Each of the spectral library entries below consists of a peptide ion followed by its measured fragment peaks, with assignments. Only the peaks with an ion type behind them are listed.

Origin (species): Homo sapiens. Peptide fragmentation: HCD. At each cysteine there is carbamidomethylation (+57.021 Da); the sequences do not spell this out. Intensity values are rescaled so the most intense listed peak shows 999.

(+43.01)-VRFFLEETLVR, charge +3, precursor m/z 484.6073
112.088 <55> <R-NH3 immonium> / 115.087 <85> <a1> / 120.082 <548> <F immonium> / 157.110 <52> <y1-H2O> / 158.094 <49> <y1-NH3> / 175.120 <792> <y1> / 187.145 <92> <int TL-CO> / 215.140 <123> <int TL> /
236.150 <55> <y4-NH3++> / 243.134 <66> <int LE> / 257.161 <115> <y2-NH3> / 274.189 <492> <y2> / 299.184 <312> <b2> / 387.272 <450> <y3> / 446.252 <133> <b3> / 488.321 <925> <y4> /
565.326 <486> <a4> / 593.321 <999> <b4> / 599.357 <409> <y5-H2O> / 617.364 <912> <y5> / 678.414 <477> <a5> / 706.406 <636> <b5> / 728.398 <434> <y6-H2O> / 746.406 <364> <y6> /
835.448 <314> <b6>
Assignment confidence: confident, 99%